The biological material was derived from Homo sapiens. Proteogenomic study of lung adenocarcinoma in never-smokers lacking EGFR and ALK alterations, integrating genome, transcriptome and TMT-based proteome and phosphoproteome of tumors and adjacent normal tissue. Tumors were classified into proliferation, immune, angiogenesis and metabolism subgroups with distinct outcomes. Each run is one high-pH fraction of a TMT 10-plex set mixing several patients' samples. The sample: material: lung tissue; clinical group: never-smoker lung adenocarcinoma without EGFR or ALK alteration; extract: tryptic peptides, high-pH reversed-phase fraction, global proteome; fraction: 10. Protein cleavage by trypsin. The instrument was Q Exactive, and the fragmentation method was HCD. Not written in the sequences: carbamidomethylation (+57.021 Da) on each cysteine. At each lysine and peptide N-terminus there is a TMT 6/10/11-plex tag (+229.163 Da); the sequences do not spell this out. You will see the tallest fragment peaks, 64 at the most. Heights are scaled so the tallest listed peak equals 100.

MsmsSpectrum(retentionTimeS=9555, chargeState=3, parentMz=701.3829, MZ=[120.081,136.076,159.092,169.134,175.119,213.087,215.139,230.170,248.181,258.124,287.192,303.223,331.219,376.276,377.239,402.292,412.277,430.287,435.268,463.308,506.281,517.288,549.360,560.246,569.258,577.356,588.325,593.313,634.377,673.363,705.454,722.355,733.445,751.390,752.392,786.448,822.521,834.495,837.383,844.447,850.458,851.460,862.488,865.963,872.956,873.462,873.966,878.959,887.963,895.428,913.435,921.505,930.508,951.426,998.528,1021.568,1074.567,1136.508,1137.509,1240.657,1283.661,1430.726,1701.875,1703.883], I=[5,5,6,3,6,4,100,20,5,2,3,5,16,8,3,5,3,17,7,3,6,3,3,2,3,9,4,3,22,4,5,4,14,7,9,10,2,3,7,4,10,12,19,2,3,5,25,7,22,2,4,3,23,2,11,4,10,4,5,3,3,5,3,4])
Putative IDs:
* TVFGVEPDLTREGGSIPV, 0.99
Molecular formula: C91[13C]4H153N22[15N]O30; Error: +0.5 ppm; Backbone bonds with an ion: 10 of 17; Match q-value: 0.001; Protein match: Cytosolic non-specific dipeptidase (CNDP2, Q96KP4); Organism: Homo sapiens; Precursor neutral mass: 2101.127 Da; Cleavage: one end was not made by the enzyme
Fragment ions: imm F = 120.081; int PD = 213.087; y2 = 215.139; cleaved tag = 230.170; a1 = 303.223; b1 = 331.219; a2 = 402.292; b2-18 = 412.277; b2 = 430.287; y10-17^2 = 506.281; a3 = 549.360; b3 = 577.356; b4 = 634.377; a5 = 705.454; b5 = 733.445; a6 = 834.495; b14^2 = 844.447; b6 = 862.488; b15-18^2 = 878.959; b15^2 = 887.963; b8 = 1074.567; y12 = 1240.657